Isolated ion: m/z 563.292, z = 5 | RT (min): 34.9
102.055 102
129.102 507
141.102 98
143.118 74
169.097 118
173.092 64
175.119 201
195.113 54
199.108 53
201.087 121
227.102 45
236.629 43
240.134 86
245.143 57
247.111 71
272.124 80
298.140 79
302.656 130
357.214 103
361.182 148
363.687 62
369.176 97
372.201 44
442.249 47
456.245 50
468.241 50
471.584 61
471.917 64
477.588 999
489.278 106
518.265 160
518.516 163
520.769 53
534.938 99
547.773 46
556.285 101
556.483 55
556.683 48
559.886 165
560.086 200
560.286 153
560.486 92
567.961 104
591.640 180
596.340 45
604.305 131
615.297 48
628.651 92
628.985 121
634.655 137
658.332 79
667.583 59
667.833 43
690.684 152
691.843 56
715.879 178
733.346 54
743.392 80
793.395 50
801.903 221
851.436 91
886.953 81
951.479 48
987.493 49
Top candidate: KEVKEEPAEAVGDWRKNIEDKADR (secure, 99%)
Modified residues: none
Formula: C120H194N36O42
Intensity explained: 76%
Bonds covered: 13 of 23
Measured neutral mass: 2811.424 Da
Annotation:
ion	m/z
y11 3+	477.588
y13 2+	801.903
y1	175.119
prec-NH3 5+ isotope	560.086
y15 3+	591.640
y11 2+	715.879
prec-NH3 5+	559.886
prec-NH3 5+ 2nd isotope	560.286
y18 3+	690.684
y3	361.182
y16 3+	634.655
y5	604.305
y5 2+	302.656
internal AE	201.087
internal PA	169.097
y4	489.278
y14 3+	567.961
b3	357.214
immonium E	102.055
b10 2+	556.285
y13 3+	534.938
internal PA-CO	141.102
internal PAEA	369.176
prec-NH3 5+ 3rd isotope	560.486
y14 2+	851.436
b2-H2O	240.134
y15 2+	886.953
internal AEA	272.124
b6	743.392
internal EPA	298.140
y17 3+	658.332
internal AE-CO	173.092
b6-NH3 2+	363.687
y4 2+	245.143
b13 2+	691.843
y6	733.346
b9 2+	520.769
internal EP-CO	199.108
y13-NH3 2+	793.395
b8 2+	456.245
y16 2+	951.479
b10-NH3 2+	547.773
internal EP	227.102
b5-H2O	596.340
b6 2+	372.201
y4-NH3 2+	236.629

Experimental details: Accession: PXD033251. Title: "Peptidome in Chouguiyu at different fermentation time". Origin (species): Siniperca chuatsi. Recorded for this sample: material: fermented fish (Chouguiyu); treatment: spontaneous fermentation; time: 8 days fermentation; extract: peptide extract (0.01 M HCl, ethanol deproteinised). The peptides were measured without protease digestion. Acquired on Q Exactive HF with HCD.